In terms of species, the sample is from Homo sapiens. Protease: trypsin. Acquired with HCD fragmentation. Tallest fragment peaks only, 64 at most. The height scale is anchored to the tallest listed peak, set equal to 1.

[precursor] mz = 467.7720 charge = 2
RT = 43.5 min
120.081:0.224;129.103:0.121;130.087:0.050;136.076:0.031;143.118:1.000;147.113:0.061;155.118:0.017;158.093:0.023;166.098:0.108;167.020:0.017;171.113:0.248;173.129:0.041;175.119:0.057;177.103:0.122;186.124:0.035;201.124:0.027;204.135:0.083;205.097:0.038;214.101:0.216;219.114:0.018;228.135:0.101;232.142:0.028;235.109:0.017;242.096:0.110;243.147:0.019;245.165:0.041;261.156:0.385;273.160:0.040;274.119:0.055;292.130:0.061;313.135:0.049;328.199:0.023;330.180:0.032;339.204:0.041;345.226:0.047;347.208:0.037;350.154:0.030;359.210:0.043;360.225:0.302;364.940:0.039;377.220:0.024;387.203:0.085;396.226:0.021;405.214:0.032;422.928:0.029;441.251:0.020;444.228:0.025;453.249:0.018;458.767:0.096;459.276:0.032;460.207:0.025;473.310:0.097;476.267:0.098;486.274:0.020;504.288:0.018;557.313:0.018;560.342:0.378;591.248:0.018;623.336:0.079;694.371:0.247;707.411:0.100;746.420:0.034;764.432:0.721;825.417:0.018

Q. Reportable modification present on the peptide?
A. No, nothing to report.

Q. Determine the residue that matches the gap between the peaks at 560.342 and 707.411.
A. The step is 147.069; phenylalanine (F) has residue mass 147.068 and matches it.

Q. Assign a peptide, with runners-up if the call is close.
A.
1. GLGFSIVGGK	0.99

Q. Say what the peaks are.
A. y1 = 147.11, y2 = 204.14, y3 = 261.16, y4 = 360.23, y5 = 473.31, y6 = 560.34, y7 = 707.41, y8 = 764.43, b2 = 171.11, b3 = 228.14, y1-H2O = 129.10, y1-NH3 = 130.09, y2-H2O = 186.12, y3-H2O = 243.15, y8-H2O = 746.42, b5-H2O = 444.23, b6-H2O = 557.31, a2 = 143.12, precursor-H2O++ = 458.77, internal-SI-CO = 173.13, internal-GF-CO = 177.10, internal-SI = 201.12, internal-GF = 205.10, internal-FS = 235.11, internal-GFS-H2O = 274.12, internal-GFS = 292.13, internal-LGFS = 405.21, F immonium = 120.08

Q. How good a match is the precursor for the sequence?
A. From the calculated m/z, 467.7715, an error of +1.2 ppm follows.